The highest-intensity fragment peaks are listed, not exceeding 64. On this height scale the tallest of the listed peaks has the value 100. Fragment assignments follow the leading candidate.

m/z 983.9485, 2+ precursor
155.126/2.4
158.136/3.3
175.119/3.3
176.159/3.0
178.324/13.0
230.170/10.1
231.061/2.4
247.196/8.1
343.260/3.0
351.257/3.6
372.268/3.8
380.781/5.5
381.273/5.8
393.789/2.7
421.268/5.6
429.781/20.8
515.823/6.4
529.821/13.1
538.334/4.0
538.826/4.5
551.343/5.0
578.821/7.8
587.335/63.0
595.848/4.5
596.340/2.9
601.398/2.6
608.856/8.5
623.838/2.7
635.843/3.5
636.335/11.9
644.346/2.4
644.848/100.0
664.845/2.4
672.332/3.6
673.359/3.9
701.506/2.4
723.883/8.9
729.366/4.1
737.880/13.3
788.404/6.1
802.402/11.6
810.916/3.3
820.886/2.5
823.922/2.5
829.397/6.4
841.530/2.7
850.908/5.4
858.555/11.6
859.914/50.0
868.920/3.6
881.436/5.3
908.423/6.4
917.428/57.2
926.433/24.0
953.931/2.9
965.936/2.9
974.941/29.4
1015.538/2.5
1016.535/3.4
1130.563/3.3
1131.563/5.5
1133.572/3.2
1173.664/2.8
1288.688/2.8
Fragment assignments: 858.555 b3 +[TMT6plex]-K[TMT6plex]RD; 1173.664 b6 +AED; 587.335 b6 2+; 1288.688 b7 +D; 644.848 b7 2+; 673.359 b8 2+ +G; 737.880 b9 2+ +E; 802.402 b10 2+ +E; 859.914 b11 2+ +D; 917.428 b12 2+ +D; 231.061 y2-H2O; 841.530 b3-NH3; 578.821 b6-NH3 2+; 635.843 b7-H2O 2+; 636.335 b7-NH3 2+; 664.845 b8-NH3 2+; 729.366 b9-NH3 2+; 850.908 b11-H2O 2+; 908.423 b12-H2O 2+; 974.941 precursor-H2O 2+; 230.170 whole tag
ID: [TMT6plex]-K[TMT6plex]RDAEDDGEEDDD 99%
Mods: a TMT 6/10/11-plex tag on the N-terminus and a TMT 6/10/11-plex tag on K1 | Calculated mass: 1965.8805 Da | Precursor mass error: +1.0 ppm | Explained intensity: 63% | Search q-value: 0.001 | From protein: Acidic leucine-rich nuclear phosphoprotein 32 family member E (Anp32e, P97822)

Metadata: The sample was prepared from Mus musculus. Conditions of this sample: strain: C57BL/6J; material: quadriceps muscle; extract: TiO2 phosphopeptide enrichment (acetyl-lysine flow-through); sex: male; mixed groups: young, aged, aged + Corylin, pooled reference. Proteolysis was carried out with trypsin. MS instrument: Orbitrap Fusion Lumos.